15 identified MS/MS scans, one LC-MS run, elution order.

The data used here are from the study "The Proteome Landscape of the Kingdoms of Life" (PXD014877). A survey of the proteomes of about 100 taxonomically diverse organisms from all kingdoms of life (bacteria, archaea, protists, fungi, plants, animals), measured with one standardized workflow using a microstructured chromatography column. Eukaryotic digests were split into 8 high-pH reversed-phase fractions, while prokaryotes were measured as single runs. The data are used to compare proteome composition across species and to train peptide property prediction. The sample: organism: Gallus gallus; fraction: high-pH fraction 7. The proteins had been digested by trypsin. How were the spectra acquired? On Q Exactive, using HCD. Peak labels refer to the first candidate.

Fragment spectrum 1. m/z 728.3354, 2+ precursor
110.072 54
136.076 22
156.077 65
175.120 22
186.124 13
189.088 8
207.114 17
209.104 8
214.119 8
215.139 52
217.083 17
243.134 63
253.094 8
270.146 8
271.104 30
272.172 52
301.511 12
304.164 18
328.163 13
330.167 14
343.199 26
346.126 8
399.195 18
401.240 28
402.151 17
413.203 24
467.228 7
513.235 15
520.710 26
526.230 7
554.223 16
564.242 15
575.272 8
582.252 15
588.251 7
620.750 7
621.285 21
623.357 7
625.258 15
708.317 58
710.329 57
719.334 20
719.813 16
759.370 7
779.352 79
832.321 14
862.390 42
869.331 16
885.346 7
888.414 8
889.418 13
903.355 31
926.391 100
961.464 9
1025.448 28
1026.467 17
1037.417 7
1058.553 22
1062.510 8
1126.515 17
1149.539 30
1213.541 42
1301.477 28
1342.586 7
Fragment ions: 175.120 = y1 | 304.164 = y2 | 621.285 = y5 | 708.317 = y6 | 779.352 = y7 | 926.391 = y8 | 1025.448 = y9 | 513.235 = y9++ | 1126.515 = y10 | 1213.541 = y11 | 1342.586 = y12 | 243.134 = b2 | 330.167 = b3 | 862.390 = y8-CH4SO | 961.464 = y9-CH4SO | 1062.510 = y10-CH4SO | 1149.539 = y11-CH4SO | 413.203 = b4-H2O | 215.139 = a2 | 719.334 = precursor-H2O++ | 189.088 = internal-ST | 217.083 = internal-ES
Ranking:
  IESTVM(+15.99)ASSTEER: 99%

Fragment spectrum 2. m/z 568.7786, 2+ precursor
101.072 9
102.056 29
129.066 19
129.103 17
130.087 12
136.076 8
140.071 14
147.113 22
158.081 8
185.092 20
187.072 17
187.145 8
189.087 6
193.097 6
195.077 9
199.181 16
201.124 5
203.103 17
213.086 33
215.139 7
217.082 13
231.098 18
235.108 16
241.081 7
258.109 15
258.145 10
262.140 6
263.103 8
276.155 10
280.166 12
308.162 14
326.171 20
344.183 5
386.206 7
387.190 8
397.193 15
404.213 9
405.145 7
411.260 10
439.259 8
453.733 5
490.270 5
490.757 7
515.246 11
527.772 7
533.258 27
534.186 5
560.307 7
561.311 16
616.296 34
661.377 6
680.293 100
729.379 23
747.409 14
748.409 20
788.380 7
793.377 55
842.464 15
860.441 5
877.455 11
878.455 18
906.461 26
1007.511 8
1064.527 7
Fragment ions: 147.113 = y1 | 276.155 = y2 | 404.213 = y3 | 533.258 = y4 | 680.293 = y5 | 793.377 = y6 | 397.193 = y6++ | 906.461 = y7 | 453.733 = y7++ | 1007.511 = y8 | 231.098 = b2 | 344.183 = b3 | 129.103 = y1-H2O | 130.087 = y1-NH3 | 258.145 = y2-H2O | 386.206 = y3-H2O | 387.190 = y3-NH3 | 515.246 = y4-H2O | 616.296 = y5-CH4SO | 729.379 = y6-CH4SO | 842.464 = y7-CH4SO | 213.086 = b2-H2O | 326.171 = b3-H2O | 439.259 = b4-H2O | 102.056 = a1 | 203.103 = a2 | 187.145 = internal-TL-CO | 215.139 = internal-TL | 258.109 = internal-EQ | 405.145 = internal-M(+15.99)EQ | 534.186 = internal-M(+15.99)EQE | 101.072 = imm(Q)
Ranking:
  ETLIM(+15.99)EQEK: 99%

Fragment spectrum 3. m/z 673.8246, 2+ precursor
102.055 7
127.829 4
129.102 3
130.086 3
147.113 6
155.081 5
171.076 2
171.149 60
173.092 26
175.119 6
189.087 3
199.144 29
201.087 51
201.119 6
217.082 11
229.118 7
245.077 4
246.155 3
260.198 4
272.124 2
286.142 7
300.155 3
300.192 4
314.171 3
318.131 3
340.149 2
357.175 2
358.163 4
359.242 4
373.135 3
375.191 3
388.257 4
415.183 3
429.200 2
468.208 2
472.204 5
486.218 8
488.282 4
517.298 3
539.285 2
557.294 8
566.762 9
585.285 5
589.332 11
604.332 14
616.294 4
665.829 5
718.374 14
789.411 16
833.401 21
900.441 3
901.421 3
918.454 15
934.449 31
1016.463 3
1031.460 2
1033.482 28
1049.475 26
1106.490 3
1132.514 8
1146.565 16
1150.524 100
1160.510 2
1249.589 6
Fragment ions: 147.113 = y1 | 260.198 = y2 | 388.257 = y3 | 517.298 = y4 | 604.332 = y5 | 789.411 = y7 | 918.454 = y8 | 1033.482 = y9 | 1146.565 = y10 | 201.087 = b2 | 314.171 = b3 | 429.200 = b4 | 129.102 = y1-H2O | 130.086 = y1-NH3 | 900.441 = y8-H2O | 901.421 = y8-NH3 | 1016.463 = y9-NH3 | 173.092 = a2 | 340.149 = internal-ELD-H2O | 358.163 = internal-ELD | 472.204 = internal-LDEN | 102.055 = imm(E)
Ranking:
  AELDENASEQLK: 98%

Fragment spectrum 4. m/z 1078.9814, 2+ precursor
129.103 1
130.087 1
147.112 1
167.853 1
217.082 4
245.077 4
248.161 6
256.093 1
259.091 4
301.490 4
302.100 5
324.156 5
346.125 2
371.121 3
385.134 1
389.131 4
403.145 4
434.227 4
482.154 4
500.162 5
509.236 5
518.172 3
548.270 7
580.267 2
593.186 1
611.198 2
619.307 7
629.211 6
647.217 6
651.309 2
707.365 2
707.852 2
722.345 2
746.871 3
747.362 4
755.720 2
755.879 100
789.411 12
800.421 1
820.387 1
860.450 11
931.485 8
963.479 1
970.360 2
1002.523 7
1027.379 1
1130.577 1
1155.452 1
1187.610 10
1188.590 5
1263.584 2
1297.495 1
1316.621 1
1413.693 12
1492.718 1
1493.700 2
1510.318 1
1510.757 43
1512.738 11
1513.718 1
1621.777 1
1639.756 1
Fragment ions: 147.112 = y1 | 248.161 = y2 | 434.227 = y4 | 548.270 = y5 | 619.307 = y6 | 789.411 = y8 | 860.450 = y9 | 931.485 = y10 | 1002.523 = y11 | 1130.577 = y12 | 1187.610 = y13 | 1316.621 = y14 | 1413.693 = y15 | 707.365 = y15++ | 1510.757 = y16 | 755.879 = y16++ | 820.387 = y17++ | 245.077 = b2 | 302.100 = b3 | 389.131 = b4 | 518.172 = b5 | 647.217 = b6 | 970.360 = b9 | 1027.379 = b10 | 1155.452 = b11 | 1297.495 = b13 | 129.103 = y1-H2O | 130.087 = y1-NH3 | 1492.718 = y16-H2O | 1493.700 = y16-NH3 | 746.871 = y16-H2O++ | 747.362 = y16-NH3++ | 1621.777 = y17-H2O | 371.121 = b4-H2O | 500.162 = b5-H2O | 629.211 = b6-H2O | 217.082 = a2 | 259.091 = internal-EE | 324.156 = internal-EPP | 346.125 = internal-SEE | 403.145 = internal-EGSE | 509.236 = internal-PPEGQ
Ranking:
  DEGSEEPPEGQAAAGLANGETK: 99%

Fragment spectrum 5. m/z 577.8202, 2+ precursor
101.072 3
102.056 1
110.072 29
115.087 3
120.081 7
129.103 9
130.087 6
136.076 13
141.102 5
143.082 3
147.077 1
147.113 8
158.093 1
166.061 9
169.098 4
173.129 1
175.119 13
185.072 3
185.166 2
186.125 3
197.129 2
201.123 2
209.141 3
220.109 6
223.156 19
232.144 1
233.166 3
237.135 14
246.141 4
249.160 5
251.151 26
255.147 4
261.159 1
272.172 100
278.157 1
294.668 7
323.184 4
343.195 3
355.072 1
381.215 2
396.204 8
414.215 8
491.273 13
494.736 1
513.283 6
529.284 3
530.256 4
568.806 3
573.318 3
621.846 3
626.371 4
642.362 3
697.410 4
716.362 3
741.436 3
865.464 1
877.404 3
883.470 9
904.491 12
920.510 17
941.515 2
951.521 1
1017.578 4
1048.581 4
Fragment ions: 175.119 = y1 | 272.172 = y2 | 642.362 = y6 | 741.436 = y7 | 904.491 = y8 | 1017.578 = y9 | 251.151 = b2 | 414.215 = b3 | 513.283 = b4 | 626.371 = b5 | 697.410 = b6 | 883.470 = b8 | 158.093 = y1-NH3 | 255.147 = y2-NH3 | 396.204 = b3-H2O | 865.464 = b8-H2O | 223.156 = a2 | 115.087 = internal-AA-CO | 143.082 = internal-AA | 110.072 = imm(H) | 136.076 = imm(Y)
Ranking:
  HLYVLAADPR: 99%

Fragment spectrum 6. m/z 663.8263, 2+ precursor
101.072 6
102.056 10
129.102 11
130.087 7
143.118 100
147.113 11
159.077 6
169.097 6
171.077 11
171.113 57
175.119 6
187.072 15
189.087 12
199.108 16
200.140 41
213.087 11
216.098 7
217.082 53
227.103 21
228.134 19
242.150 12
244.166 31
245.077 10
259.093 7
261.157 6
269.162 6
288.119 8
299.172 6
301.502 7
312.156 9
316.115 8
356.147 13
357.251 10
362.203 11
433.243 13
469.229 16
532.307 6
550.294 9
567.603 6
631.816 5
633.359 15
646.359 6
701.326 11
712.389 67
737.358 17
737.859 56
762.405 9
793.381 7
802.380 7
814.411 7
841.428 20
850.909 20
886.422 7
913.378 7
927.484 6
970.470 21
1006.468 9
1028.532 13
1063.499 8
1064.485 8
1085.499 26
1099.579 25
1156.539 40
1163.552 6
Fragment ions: 147.113 = y1 | 244.166 = y2 | 357.251 = y3 | 712.389 = y6 | 841.428 = y7 | 970.470 = y8 | 1085.499 = y9 | 1156.539 = y10 | 171.113 = b2 | 242.150 = b3 | 129.102 = y1-H2O | 130.087 = y1-NH3 | 143.118 = a2 | 316.115 = internal-ADE | 356.147 = internal-EEP | 469.229 = internal-PEEL | 102.056 = imm(E)
Ranking:
  GIADEEPEELPK: 99%

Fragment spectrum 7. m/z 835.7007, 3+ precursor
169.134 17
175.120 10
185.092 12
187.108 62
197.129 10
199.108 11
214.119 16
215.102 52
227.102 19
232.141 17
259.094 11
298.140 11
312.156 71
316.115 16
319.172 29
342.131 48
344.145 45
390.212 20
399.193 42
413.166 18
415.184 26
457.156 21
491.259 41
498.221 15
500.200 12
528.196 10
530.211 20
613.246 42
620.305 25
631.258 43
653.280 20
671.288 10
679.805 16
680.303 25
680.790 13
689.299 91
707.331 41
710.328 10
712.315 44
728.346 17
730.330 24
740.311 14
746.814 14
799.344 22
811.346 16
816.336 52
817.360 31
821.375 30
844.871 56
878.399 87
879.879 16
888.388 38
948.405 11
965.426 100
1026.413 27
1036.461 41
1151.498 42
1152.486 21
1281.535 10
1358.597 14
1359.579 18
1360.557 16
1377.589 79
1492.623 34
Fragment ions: 175.120 = y1 | 232.141 = y2 | 319.172 = y3 | 390.212 = y4 | 491.259 = y5 | 620.305 = y6 | 707.331 = y7 | 821.375 = y8 | 878.399 = y9 | 965.426 = y10 | 1036.461 = y11 | 1151.498 = y12 | 1377.589 = y14 | 689.299 = y14++ | 1492.623 = y15 | 746.814 = y15++ | 844.871 = y17++ | 888.388 = y18++ | 215.102 = b2 | 344.145 = b3 | 415.184 = b4 | 530.211 = b5 | 631.258 = b6 | 730.330 = b7 | 817.360 = b8 | 948.405 = y10-NH3 | 1359.579 = y14-H2O | 1360.557 = y14-NH3 | 680.790 = y14-NH3++ | 879.879 = y18-NH3++ | 613.246 = b6-H2O | 712.315 = b7-H2O | 799.344 = b8-H2O | 187.108 = a2 | 169.134 = internal-PV-CO | 185.092 = internal-SP | 197.129 = internal-PV | 199.108 = internal-PE-CO | 227.102 = internal-PE | 312.156 = internal-PVD | 316.115 = internal-EAD | 342.131 = internal-DPE | 413.166 = internal-PEDA | 457.156 = internal-DPED | 500.200 = internal-PEDAS | 653.280 = internal-PVDPED
Ranking:
  DVEADTVSPVDPEDASGNSETASGR: 99%

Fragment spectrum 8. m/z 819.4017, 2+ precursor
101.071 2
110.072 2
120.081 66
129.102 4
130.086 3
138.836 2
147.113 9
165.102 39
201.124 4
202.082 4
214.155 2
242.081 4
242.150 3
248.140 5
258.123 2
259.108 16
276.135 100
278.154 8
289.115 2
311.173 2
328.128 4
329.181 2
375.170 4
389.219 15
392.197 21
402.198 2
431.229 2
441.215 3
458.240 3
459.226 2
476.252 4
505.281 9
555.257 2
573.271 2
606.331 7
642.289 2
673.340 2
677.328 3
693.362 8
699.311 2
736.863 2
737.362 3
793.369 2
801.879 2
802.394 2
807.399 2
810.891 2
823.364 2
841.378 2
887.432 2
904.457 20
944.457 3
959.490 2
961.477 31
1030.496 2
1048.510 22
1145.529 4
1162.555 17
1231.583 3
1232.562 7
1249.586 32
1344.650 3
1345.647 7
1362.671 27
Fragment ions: 147.113 = y1 | 278.154 = y2 | 392.197 = y3 | 505.281 = y4 | 606.331 = y5 | 693.362 = y6 | 807.399 = y7 | 904.457 = y8 | 961.477 = y9 | 1048.510 = y10 | 1162.555 = y11 | 1249.586 = y12 | 1362.671 = y13 | 276.135 = b2 | 389.219 = b3 | 476.252 = b4 | 677.328 = b6 | 129.102 = y1-H2O | 130.086 = y1-NH3 | 375.170 = y3-NH3 | 887.432 = y8-NH3 | 944.457 = y9-NH3 | 1030.496 = y10-H2O | 1145.529 = y11-NH3 | 1231.583 = y12-H2O | 1232.562 = y12-NH3 | 1344.650 = y13-H2O | 1345.647 = y13-NH3 | 736.863 = y14-H2O++ | 737.362 = y14-NH3++ | 258.123 = b2-H2O | 259.108 = b2-NH3 | 458.240 = b4-H2O | 459.226 = b4-NH3 | 573.271 = b5-NH3 | 248.140 = a2 | 810.891 = precursor-NH3++ | 201.124 = internal-LS | 202.082 = internal-SN | 214.155 = internal-QL-CO | 242.150 = internal-QL | 289.115 = internal-SNS | 311.173 = internal-QLS-H2O | 329.181 = internal-QLS | 402.198 = internal-LSNS | 101.071 = imm(Q) | 120.081 = imm(F)
Ranking:
  FQLSNSGPNSTINMK: 99%

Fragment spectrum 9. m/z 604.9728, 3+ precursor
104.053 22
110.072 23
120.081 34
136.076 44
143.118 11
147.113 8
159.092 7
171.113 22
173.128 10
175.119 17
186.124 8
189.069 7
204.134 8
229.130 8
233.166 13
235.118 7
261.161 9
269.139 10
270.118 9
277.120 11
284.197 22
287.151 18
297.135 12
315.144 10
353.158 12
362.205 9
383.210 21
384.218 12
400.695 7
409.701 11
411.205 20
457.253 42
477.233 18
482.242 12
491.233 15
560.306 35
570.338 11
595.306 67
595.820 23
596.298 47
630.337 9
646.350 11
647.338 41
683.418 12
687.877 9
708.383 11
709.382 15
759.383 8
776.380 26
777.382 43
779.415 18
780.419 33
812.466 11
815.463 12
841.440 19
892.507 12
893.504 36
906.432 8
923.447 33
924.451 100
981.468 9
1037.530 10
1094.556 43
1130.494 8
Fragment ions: 175.119 = y1 | 457.253 = y4 | 229.130 = y4++ | 570.338 = y5 | 683.418 = y6 | 812.466 = y7 | 687.877 = y12++ | 841.440 = y15++ | 189.069 = b2 | 1130.494 = b10 | 104.053 = imm(M) | 110.072 = imm(H) | 136.076 = imm(Y)
Ranking:
  MGYSPHTQVEILPQGR: 99%
Likely interfering peptide: IGIFESPTGTGK (2+, m/z 603.82): 147.113 = y1 | 171.113 = b2 | 204.134 = y2 | 284.197 = b3 | 362.205 = y4 | 560.306 = b5 | 647.338 = b6 | 776.380 = y8 | 923.447 = y9

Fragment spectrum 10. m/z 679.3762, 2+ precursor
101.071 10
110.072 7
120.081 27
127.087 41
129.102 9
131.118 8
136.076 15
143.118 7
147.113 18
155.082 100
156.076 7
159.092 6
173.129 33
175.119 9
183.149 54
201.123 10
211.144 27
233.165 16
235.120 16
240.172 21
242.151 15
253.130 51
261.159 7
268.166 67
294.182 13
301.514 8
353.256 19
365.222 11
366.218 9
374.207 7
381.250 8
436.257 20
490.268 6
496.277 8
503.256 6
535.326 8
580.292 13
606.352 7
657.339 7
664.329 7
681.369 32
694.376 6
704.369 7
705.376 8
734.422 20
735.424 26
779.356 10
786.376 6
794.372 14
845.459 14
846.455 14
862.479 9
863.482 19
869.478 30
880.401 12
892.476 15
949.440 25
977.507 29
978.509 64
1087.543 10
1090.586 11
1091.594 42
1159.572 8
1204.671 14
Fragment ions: 147.113 = y1 | 294.182 = y2 | 365.222 = y3 | 436.257 = y4 | 535.326 = y5 | 734.422 = y8 | 862.479 = y9 | 977.507 = y10 | 1090.586 = y11 | 155.082 = b2 | 268.166 = b3 | 381.250 = b4 | 496.277 = b5 | 129.102 = y1-H2O | 845.459 = y9-NH3 | 664.329 = b7-NH3 | 127.087 = a2 | 240.172 = a3 | 353.256 = a4 | 242.151 = internal-AAV | 101.071 = imm(Q) | 120.081 = imm(F) | 846.455 = y9-NH3 13C
Ranking:
  GPLLDQGAAVAAFK: 99%

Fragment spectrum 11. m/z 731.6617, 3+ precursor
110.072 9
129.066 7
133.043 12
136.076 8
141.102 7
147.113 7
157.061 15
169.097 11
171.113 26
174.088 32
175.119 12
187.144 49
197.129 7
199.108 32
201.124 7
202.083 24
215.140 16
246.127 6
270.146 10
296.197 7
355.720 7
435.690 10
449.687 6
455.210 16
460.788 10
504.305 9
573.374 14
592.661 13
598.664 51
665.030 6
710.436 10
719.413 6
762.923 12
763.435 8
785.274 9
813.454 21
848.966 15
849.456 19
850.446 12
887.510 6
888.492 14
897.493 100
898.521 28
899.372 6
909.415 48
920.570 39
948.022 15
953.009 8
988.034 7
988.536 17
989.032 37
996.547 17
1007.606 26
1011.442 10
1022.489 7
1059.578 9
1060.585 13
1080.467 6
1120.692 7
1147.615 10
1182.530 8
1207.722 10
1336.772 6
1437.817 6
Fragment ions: 147.113 = y1 | 909.415 = y7 | 455.210 = y7++ | 1022.489 = y8 | 1182.530 = y9 | 785.274 = b6 | 449.687 = b7++ | 1011.442 = b8 | 110.072 = imm(H) | 133.043 = imm(C(cam)) | 136.076 = imm(Y)
Ranking:
  NMQHC(+57.02)NLLC(+57.02)LPENYQMK: 90%

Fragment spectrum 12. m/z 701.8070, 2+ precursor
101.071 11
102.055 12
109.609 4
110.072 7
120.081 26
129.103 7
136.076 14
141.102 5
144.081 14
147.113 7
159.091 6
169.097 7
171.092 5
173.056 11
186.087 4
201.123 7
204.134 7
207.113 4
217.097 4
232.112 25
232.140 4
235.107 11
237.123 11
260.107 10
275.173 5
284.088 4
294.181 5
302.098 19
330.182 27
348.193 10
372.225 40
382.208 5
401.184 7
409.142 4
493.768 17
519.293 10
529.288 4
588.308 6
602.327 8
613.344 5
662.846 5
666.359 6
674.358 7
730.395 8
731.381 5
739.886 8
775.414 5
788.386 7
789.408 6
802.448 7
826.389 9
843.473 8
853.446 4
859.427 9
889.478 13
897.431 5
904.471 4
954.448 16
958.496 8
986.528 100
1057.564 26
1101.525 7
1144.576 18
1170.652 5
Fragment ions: 147.113 = y1 | 204.134 = y2 | 275.173 = y3 | 372.225 = y4 | 519.293 = y5 | 666.359 = y6 | 826.389 = y7 | 897.431 = y8 | 954.448 = y9 | 1101.525 = y10 | 173.056 = b2 | 302.098 = b3 | 129.103 = y1-H2O | 284.088 = b3-H2O | 102.055 = imm(E) | 120.081 = imm(F)
Ranking:
  DGEFGAC(+57.02)FFPAGK: 99%

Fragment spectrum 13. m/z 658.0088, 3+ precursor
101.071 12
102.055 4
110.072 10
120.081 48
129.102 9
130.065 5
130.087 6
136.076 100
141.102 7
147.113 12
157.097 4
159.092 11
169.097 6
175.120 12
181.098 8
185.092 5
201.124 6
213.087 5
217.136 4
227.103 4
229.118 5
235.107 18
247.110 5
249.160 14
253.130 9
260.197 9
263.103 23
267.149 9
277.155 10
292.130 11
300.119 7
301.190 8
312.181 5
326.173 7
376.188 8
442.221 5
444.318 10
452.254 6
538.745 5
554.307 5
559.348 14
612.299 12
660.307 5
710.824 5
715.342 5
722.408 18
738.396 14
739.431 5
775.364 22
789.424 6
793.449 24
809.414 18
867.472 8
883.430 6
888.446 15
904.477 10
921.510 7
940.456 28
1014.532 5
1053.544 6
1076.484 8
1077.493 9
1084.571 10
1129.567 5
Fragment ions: 147.113 = y1 | 260.197 = y2 | 444.318 = y4 | 559.348 = y5 | 722.408 = y6 | 793.449 = y7 | 921.510 = y8 | 1084.571 = y9 | 169.097 = b2 | 612.299 = b6 | 775.364 = b7 | 888.446 = b8 | 129.102 = y1-H2O | 130.087 = y1-NH3 | 904.477 = y8-NH3 | 452.254 = y8-H2O++ | 141.102 = a2 | 326.173 = internal-PEV | 101.071 = imm(Q) | 102.055 = imm(E) | 136.076 = imm(Y)
Ranking:
  APEVSQYIYQAYDAILK: 99%

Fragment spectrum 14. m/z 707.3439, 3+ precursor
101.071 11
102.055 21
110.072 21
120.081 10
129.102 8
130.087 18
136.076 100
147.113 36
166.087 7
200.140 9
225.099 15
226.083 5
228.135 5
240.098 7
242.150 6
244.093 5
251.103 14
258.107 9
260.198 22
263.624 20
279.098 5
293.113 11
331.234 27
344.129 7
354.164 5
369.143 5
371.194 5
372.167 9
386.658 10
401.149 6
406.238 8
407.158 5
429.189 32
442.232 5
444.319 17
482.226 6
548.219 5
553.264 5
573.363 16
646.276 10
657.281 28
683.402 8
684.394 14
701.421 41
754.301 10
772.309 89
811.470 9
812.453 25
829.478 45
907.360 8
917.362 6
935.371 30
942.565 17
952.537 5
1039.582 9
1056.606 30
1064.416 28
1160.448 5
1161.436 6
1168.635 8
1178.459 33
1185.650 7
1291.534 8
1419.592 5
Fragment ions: 147.113 = y1 | 260.198 = y2 | 331.234 = y3 | 444.319 = y4 | 573.363 = y5 | 701.421 = y6 | 829.478 = y7 | 942.565 = y8 | 1056.606 = y9 | 1185.650 = y10 | 225.099 = b2 | 372.167 = b3 | 429.189 = b4 | 263.624 = b5++ | 657.281 = b6 | 772.309 = b7 | 386.658 = b7++ | 935.371 = b8 | 1064.416 = b9 | 1178.459 = b10 | 1291.534 = b11 | 646.276 = b11++ | 1419.592 = b12 | 129.102 = y1-H2O | 130.087 = y1-NH3 | 684.394 = y6-NH3 | 811.470 = y7-H2O | 812.453 = y7-NH3 | 406.238 = y7-H2O++ | 1039.582 = y9-NH3 | 754.301 = b7-H2O | 917.362 = b8-H2O | 1160.448 = b10-H2O | 1161.436 = b10-NH3 | 200.140 = internal-NL-CO | 226.083 = internal-EN-H2O | 228.135 = internal-NL | 240.098 = internal-QE-H2O | 242.150 = internal-LQ | 244.093 = internal-EN | 251.103 = internal-DY-CO | 258.107 = internal-QE | 279.098 = internal-DY | 293.113 = internal-YE | 344.129 = internal-PMD | 371.194 = internal-QEL | 401.149 = internal-GPMD | 407.158 = internal-YEN | 442.232 = internal-QELA | 101.071 = imm(Q) | 102.055 = imm(E) | 110.072 = imm(H) | 120.081 = imm(F) | 136.076 = imm(Y)
Ranking:
  HSFGPMDYENLQQELALK: 99%

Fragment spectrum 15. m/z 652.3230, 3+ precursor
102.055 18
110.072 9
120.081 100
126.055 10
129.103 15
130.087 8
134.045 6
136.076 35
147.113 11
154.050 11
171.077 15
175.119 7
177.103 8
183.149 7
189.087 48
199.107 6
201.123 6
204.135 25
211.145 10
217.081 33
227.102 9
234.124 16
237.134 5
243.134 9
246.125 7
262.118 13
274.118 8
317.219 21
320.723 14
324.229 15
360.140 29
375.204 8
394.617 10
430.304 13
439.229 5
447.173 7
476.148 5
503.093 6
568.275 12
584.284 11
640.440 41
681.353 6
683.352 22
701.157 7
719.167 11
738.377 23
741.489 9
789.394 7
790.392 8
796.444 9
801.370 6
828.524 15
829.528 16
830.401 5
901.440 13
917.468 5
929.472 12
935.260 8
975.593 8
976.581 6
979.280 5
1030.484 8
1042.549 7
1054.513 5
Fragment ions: 175.119 = y1 | 439.229 = y3 | 568.275 = y4 | 681.353 = y5 | 738.377 = y6 | 901.440 = y7 | 1030.484 = y8 | 237.134 = b2 | 584.284 = b5 | 683.352 = b6 | 796.444 = b7 | 1054.513 = b9 | 102.055 = imm(E) | 110.072 = imm(H) | 120.081 = imm(F) | 136.076 = imm(Y)
Ranking:
  HVFAEVLEEYGIEYTR: 99%